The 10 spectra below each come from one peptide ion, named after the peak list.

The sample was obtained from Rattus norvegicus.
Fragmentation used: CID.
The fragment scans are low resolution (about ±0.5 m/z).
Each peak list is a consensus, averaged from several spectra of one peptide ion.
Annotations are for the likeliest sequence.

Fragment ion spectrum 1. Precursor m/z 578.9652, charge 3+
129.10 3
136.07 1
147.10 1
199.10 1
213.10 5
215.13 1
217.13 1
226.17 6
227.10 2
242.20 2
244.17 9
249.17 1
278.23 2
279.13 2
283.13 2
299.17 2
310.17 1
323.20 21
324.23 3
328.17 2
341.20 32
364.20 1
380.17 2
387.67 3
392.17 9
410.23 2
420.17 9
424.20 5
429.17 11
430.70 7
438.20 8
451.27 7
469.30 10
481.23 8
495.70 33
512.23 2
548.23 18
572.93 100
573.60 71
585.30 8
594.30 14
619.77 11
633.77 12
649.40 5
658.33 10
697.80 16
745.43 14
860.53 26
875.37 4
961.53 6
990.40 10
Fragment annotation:
147.10	y1
244.17	y2
341.20	y3
469.30	y4
745.43	y6
860.53	y7
430.70	y7^2+
961.53	y8
481.23	y8^2+
594.30	y10^2+
658.33	y11^2+
283.13	b3
420.17	b4
548.23	b5
387.67	b7^2+
875.37	b8
438.20	b8^2+
990.40	b9
495.70	b9^2+
633.77	b11^2+
697.80	b12^2+
129.10	y1-H2O
226.17	y2-H2O
451.27	y4-H2O
585.30	y10-H2O^2+
649.40	y11-H2O^2+
429.17	b8-H2O^2+
392.17	a4
323.20	y3-H2O or b6^2+
572.93	p-H2O^3+
136.07	immonium Y
Best hit: E(pyro)GNHKPETDYLKPPK (prob. 99%)

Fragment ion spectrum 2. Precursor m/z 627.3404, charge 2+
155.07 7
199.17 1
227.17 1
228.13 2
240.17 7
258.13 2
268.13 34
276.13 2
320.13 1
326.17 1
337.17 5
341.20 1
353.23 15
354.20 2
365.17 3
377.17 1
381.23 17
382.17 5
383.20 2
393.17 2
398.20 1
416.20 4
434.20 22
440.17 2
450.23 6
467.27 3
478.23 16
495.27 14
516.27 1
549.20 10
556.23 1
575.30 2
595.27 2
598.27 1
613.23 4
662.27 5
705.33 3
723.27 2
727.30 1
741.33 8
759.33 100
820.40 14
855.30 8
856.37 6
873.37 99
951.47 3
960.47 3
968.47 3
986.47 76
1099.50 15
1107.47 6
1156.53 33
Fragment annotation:
276.13	y2
377.17	y3
434.20	y4
549.20	y5
662.27	y6
759.33	y7
873.37	y8
986.47	y9
1099.50	y10
1156.53	y11
155.07	b2
268.13	b3
381.23	b4
495.27	b5
705.33	b7
820.40	b8
1107.47	b11
416.20	y4-H2O
741.33	y7-H2O
855.30	y8-H2O
968.47	y9-H2O
478.23	b5-NH3
575.30	b6-NH3
960.47	b10-H2O
240.17	a3
353.23	a4
467.27	a5
382.17	b4 isotope
Best hit: PGIINPLDGTEK (prob. 99%)

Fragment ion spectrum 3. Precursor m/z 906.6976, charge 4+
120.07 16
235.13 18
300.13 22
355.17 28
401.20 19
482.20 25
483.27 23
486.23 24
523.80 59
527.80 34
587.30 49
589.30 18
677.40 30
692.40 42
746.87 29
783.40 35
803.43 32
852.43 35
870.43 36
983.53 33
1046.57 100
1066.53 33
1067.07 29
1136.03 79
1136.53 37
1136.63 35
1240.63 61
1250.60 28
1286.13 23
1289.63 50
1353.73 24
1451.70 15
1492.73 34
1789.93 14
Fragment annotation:
692.40	y6
1046.57	y9
523.80	y9^2+
1492.73	y13
746.87	y13^2+
1789.93	y16
1136.03	y20^2+
486.23	b4
587.30	b5
783.40	b7
870.43	b8
983.53	b9
527.80	b10^2+
1240.63	b12
1353.73	b13
677.40	b13^2+
1066.53	b20^2+
1289.63	b24^2+
852.43	b8-H2O
803.43	y14^2+ or y7-NH3
120.07	immonium F
Best hit: DRVDTPVSLAADIPC(cam)SHPSIPDSFPEQPTFLSK (prob. 90%)

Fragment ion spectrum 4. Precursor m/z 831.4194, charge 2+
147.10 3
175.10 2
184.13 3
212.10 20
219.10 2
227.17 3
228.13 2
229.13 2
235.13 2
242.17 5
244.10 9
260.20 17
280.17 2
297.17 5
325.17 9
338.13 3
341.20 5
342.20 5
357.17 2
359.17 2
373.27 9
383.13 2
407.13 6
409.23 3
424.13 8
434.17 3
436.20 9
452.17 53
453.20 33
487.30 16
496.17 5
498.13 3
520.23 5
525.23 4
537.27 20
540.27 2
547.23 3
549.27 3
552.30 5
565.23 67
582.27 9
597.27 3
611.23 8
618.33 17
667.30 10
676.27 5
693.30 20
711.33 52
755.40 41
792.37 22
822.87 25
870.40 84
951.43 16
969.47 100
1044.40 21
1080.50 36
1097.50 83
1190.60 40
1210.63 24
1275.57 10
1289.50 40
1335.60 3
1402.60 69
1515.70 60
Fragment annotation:
147.10	y1
260.20	y2
373.27	y3
487.30	y4
618.33	y5
755.40	y6
870.40	y7
436.20	y7^2+
969.47	y8
1097.50	y9
549.27	y9^2+
1210.63	y10
711.33	y12^2+
338.13	b3
452.17	b4
565.23	b5
693.30	b6
792.37	b7
1044.40	b9
1289.50	b11
1402.60	b12
1515.70	b13
242.17	y2-H2O
951.43	y8-H2O
1080.50	y9-NH3
540.27	y9-H2O^2+
434.17	b4-H2O
547.23	b5-H2O
676.27	b6-NH3
424.13	a4
537.27	a5
Best hit: Q(pyro)EPNLQVDHMNLLK (prob. 99%)

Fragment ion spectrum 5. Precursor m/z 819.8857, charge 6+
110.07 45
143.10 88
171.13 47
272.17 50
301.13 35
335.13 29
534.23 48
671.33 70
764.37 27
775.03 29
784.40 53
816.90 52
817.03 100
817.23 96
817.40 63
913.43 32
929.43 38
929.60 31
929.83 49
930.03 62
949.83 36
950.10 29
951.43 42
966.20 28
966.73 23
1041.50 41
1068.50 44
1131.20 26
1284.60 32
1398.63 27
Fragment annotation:
335.13	y2
534.23	y4
671.33	y5
784.40	y6
913.43	y7
1041.50	y8
1284.60	y10
1398.63	y11
951.43	y16^2+
1131.20	y28^3+
171.13	b2
272.17	b3
143.10	a2
764.37	y12^2+ or b7-H2O
816.90	p-H2O^6+
110.07	immonium H
Best hit: GLTPLYHSALGGGDALC(cam)C(cam)ELLLHDHAQLGTTDENGWQEIHQAC(cam)R (prob. 90%)

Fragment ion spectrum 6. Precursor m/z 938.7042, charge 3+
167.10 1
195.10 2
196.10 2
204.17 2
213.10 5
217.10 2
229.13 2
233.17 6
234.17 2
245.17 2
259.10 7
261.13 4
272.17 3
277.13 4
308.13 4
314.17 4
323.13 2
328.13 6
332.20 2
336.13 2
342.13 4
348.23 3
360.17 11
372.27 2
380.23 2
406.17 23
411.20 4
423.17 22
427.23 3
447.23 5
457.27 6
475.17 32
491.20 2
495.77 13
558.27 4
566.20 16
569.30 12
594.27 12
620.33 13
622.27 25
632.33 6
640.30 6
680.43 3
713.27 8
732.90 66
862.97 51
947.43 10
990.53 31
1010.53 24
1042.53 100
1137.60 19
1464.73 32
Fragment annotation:
348.23	y3
632.33	y5
447.23	y7^2+
990.53	y8
495.77	y8^2+
1137.60	y9
569.30	y9^2+
1464.73	y12
732.90	y12^2+
862.97	y14^2+
1042.53	y17^2+
277.13	b2
594.27	b9^2+
217.10	y2-NH3
259.10	b2-H2O
406.17	b3-H2O
566.20	b4-H2O
713.27	b5-H2O
Best hit: EM(ox)M(ox)C(cam)FPDFPYPDDFPNFM(ox)HNSK (prob. 90%)

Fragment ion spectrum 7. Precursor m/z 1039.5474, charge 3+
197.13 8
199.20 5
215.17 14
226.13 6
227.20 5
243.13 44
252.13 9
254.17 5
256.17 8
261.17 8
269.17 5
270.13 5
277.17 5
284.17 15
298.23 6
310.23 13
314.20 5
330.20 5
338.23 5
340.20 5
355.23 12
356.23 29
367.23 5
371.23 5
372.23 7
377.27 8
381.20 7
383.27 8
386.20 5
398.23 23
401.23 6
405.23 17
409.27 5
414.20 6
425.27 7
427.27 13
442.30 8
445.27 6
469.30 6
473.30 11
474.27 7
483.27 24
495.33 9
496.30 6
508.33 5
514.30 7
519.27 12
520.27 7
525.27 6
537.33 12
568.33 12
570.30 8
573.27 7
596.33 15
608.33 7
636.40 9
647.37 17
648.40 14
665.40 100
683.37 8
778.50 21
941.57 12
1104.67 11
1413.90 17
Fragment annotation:
261.17	y2
398.23	y3
256.17	y4^2+
568.33	y5
665.40	y6
778.50	y7
941.57	y8
1104.67	y9
1413.90	y12
243.13	b2
356.23	b3
469.30	b4
381.20	y3-NH3
647.37	y6-H2O
338.23	b3-H2O
215.17	a2
Best hit: IEILASPWAQLC(cam)SAYPVLYYLPGIHNK (prob. 90%)

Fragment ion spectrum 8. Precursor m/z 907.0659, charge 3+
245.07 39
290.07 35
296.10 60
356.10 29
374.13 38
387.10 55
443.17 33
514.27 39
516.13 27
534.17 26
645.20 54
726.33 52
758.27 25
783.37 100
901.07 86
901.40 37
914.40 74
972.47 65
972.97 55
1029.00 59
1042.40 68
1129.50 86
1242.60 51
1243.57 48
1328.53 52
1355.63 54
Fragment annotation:
443.17	y3
514.27	y4
726.33	y6
783.37	y7
914.40	y8
1042.40	y9
1129.50	y10
1242.60	y11
1355.63	y12
972.47	y17^2+
1029.00	y18^2+
290.07	b2
534.17	b4
387.10	b3-H2O
516.13	b4-H2O
645.20	b5-H2O
758.27	b6-H2O
901.07	p-H2O^3+
1243.57	y11 isotope
Best hit: EC(cam)DEELQDTMLLLSQMGPDAHMR (prob. 99%)

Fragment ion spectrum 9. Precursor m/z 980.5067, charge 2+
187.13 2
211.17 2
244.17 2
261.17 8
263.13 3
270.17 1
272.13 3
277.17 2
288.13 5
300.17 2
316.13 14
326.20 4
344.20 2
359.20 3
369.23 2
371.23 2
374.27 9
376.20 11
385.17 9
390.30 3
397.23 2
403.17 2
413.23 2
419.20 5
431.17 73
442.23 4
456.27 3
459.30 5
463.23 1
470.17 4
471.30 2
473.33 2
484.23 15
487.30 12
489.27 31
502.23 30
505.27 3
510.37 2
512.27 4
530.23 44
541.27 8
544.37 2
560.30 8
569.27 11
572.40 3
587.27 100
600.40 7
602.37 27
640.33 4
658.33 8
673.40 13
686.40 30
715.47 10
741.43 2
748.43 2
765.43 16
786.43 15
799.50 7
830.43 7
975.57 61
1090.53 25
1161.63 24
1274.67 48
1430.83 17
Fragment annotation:
261.17	y2
376.20	y3
489.27	y4
602.37	y5
765.43	y6
975.57	y8
1090.53	y9
1161.63	y10
1274.67	y11
1430.83	y13
316.13	b3
431.17	b4
530.23	b5
587.27	b6
686.40	b7
799.50	b8
244.17	y2-NH3
359.20	y3-NH3
748.43	y6-NH3
572.40	y10-H2O^2+
413.23	b4-H2O
512.27	b5-H2O
569.27	b6-H2O
288.13	a3
403.17	a4
502.23	a5
658.33	a7
Best hit: E(pyro)GFDVGVIADPLYILDNK (prob. 99%)

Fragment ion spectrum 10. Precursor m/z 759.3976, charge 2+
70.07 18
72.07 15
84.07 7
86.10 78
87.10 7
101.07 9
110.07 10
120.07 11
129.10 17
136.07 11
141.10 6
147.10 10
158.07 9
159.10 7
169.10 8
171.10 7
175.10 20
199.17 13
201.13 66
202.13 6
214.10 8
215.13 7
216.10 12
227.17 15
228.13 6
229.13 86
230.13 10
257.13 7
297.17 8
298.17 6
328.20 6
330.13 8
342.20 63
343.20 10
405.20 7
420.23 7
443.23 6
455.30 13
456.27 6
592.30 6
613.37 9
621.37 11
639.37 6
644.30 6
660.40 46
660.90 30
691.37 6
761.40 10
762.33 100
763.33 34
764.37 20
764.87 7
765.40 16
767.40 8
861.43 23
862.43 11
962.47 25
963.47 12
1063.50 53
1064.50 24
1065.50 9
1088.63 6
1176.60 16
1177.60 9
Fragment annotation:
175.10	y1
405.20	y3
762.33	y6
861.43	y7
962.47	y8
1063.50	y9
1176.60	y10
229.13	b2
342.20	b3
455.30	b4
158.07	y1-NH3
639.37	b6-H2O
201.13	a2
70.07	immonium P
72.07	immonium V
86.10	immonium L/I
763.33	y6 isotope
862.43	y7 isotope
963.47	y8 isotope
1064.50	y9 isotope
1177.60	y10 isotope
Best hit: DILLTTVPMETER (prob. 99%)